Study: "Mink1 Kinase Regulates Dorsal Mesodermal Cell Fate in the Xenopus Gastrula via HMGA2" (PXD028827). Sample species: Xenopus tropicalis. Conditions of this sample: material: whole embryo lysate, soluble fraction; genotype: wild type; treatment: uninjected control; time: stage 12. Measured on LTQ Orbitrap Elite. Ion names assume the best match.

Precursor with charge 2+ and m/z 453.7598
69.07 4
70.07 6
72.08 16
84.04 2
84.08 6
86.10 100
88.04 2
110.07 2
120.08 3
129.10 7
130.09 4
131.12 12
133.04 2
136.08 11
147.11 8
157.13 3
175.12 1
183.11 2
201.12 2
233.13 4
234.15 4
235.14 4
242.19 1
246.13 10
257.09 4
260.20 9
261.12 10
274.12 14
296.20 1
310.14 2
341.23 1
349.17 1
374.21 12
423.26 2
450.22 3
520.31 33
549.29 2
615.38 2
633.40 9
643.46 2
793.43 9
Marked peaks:
70.07  imm P
84.08  imm K-17
86.10  imm L/I
129.10  y1-18
130.09  y1-17
133.04  imm C(cam)
136.08  imm Y
147.11  y1
233.13  PY-28 internal
242.19  y2-18
246.13  a2
260.20  y2
261.12  PY internal
274.12  b2
374.21  LPY internal
423.26  y3
520.31  y4
633.40  y5
793.43  y6
What it could be:
#1 LC(+57.02)LPYIK	weak, 60%
#2 IC(+57.02)IPYLK	very weak, 35%